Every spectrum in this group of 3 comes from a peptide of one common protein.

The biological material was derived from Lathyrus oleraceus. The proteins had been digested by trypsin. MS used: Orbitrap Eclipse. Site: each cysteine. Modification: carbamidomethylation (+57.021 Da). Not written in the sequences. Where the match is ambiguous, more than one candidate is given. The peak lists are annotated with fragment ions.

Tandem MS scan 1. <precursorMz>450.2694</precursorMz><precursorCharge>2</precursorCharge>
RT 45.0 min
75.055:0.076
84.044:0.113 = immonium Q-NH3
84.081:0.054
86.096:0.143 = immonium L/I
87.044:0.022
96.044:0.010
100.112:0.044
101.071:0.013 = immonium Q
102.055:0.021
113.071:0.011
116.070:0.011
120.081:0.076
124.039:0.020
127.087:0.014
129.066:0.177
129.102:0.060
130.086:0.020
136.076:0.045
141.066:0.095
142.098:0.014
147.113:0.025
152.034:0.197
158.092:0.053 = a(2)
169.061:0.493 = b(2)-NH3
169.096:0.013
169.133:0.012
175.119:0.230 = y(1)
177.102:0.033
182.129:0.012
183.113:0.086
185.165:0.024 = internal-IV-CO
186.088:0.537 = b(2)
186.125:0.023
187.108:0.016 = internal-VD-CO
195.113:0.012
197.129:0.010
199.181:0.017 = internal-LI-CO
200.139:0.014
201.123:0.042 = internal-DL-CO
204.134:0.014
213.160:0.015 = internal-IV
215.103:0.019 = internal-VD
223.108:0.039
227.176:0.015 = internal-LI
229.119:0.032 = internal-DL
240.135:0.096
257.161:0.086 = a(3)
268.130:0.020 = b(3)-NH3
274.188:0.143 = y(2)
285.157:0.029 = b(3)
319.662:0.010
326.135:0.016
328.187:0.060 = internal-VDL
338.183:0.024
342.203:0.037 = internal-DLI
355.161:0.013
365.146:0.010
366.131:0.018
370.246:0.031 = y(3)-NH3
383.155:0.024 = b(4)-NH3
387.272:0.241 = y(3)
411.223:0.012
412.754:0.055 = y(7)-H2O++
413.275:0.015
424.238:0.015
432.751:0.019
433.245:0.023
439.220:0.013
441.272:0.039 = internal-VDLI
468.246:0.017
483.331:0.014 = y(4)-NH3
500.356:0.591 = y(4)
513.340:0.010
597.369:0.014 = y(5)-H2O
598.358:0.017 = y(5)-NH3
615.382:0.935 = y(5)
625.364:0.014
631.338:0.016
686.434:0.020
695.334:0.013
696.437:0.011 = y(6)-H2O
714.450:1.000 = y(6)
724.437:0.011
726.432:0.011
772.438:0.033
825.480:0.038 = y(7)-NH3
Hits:
  GQVDLIVR - 99%

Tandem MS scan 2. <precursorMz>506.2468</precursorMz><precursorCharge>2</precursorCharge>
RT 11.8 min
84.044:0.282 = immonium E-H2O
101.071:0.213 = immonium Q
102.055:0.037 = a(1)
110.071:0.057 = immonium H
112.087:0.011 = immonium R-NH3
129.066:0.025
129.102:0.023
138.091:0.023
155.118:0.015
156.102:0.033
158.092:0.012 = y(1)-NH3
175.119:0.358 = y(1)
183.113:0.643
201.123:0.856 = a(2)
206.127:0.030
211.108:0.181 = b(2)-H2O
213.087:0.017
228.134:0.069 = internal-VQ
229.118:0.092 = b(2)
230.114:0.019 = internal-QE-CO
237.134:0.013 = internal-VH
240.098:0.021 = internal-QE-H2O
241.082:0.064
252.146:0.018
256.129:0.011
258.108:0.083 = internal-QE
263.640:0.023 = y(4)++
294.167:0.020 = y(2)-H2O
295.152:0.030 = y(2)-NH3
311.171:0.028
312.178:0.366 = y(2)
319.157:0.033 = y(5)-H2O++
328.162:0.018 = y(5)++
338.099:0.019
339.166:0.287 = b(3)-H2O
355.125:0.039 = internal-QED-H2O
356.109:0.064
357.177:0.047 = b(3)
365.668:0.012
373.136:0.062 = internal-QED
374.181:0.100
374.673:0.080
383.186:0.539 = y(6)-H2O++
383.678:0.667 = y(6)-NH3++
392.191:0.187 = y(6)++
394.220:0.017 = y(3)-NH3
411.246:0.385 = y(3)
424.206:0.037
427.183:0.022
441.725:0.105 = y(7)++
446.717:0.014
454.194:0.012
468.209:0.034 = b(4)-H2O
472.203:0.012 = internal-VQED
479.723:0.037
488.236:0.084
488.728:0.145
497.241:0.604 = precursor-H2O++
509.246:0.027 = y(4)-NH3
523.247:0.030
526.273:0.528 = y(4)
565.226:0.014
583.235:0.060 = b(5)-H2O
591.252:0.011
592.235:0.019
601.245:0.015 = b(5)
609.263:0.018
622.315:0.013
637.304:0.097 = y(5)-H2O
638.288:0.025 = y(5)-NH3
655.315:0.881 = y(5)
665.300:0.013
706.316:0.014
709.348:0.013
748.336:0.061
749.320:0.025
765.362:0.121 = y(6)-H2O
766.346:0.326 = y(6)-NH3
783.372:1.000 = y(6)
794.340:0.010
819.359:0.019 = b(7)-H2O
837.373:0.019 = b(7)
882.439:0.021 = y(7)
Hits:
  EVQEDVHR - 99%

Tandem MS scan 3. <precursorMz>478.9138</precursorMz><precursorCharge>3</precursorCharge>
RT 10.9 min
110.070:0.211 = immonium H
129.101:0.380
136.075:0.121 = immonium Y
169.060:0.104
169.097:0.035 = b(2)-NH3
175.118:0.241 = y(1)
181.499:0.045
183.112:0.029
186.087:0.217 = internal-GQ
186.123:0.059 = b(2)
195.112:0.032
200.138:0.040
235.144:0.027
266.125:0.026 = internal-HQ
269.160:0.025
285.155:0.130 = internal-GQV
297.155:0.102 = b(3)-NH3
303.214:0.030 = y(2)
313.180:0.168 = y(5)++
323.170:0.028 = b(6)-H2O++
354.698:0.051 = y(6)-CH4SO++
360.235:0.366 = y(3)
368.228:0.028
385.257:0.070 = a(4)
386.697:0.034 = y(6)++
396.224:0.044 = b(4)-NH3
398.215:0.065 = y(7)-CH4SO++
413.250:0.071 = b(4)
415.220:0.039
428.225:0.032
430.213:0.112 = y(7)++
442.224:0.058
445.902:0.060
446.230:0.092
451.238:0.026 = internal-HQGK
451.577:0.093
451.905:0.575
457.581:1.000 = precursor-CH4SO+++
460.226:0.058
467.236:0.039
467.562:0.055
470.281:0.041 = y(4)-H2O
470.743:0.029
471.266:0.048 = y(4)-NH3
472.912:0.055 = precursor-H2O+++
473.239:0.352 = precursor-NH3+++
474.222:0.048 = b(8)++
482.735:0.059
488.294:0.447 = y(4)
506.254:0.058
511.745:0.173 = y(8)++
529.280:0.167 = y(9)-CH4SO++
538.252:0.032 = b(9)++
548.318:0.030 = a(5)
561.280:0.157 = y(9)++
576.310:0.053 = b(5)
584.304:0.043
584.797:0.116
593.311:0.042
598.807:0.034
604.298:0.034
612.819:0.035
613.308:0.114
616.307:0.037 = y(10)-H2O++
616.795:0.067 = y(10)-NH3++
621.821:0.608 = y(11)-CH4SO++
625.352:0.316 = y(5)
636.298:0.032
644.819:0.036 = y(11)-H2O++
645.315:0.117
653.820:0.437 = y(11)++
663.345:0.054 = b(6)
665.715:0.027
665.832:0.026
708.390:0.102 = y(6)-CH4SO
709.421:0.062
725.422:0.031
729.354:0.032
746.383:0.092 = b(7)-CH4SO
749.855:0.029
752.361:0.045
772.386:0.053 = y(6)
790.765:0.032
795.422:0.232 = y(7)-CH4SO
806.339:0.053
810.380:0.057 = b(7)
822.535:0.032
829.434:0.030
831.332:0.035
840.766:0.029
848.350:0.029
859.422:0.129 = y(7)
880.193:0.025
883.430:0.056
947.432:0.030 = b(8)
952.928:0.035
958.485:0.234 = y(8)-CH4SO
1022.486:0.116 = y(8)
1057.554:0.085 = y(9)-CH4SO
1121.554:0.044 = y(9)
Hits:
  KGQVYSM[+15.9949]HQGKR - 99%

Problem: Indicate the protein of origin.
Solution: Outer envelope protein 80 (KIW84_057916, A0A9D4X4X6, Pisum sativum).

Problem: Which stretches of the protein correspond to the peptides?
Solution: EVQEDVHR (172-179), KGQVYSMHQGKR (318-329), GQVDLIVR (412-419).

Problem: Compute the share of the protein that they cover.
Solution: 28 of 700 amino acid residues (4%).